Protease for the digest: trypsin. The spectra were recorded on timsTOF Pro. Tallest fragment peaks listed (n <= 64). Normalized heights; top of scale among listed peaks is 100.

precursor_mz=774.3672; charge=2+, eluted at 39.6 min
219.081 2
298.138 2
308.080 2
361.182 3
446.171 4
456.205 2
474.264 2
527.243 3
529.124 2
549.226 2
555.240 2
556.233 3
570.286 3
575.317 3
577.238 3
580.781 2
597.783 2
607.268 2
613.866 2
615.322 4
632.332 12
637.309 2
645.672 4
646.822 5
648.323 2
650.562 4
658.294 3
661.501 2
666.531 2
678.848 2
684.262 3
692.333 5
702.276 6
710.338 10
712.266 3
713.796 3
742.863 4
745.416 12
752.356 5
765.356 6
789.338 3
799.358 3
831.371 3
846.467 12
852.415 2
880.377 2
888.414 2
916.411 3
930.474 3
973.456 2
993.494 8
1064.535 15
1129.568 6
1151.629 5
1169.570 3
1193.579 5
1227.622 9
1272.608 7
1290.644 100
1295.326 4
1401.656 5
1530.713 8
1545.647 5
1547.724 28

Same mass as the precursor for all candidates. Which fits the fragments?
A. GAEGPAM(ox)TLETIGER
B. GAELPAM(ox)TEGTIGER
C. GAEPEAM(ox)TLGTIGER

The answer is C. The matched b and y ions number 5 for A, 7 for B and 14 for C.

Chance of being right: 0.99
Peaks accounted for: int(AM(ox)) = 219.081, int(AEP) = 298.138, y3 = 361.182, y4 = 474.264, a6 = 527.243, b6 = 555.240, y5 = 575.317, y6 = 632.332, y12-NH3^2 = 637.309, b7-H2O = 684.262, b7 = 702.276, y13^2 = 710.338, y7 = 745.416, precursor-H2O^2 = 765.356, y8 = 846.467, a9 = 888.414, b9 = 916.411, y9 = 993.494, y10 = 1064.535, y11 = 1193.579, y12-H2O = 1272.608, y12 = 1290.644, y13-H2O = 1401.656, precursor = 1547.724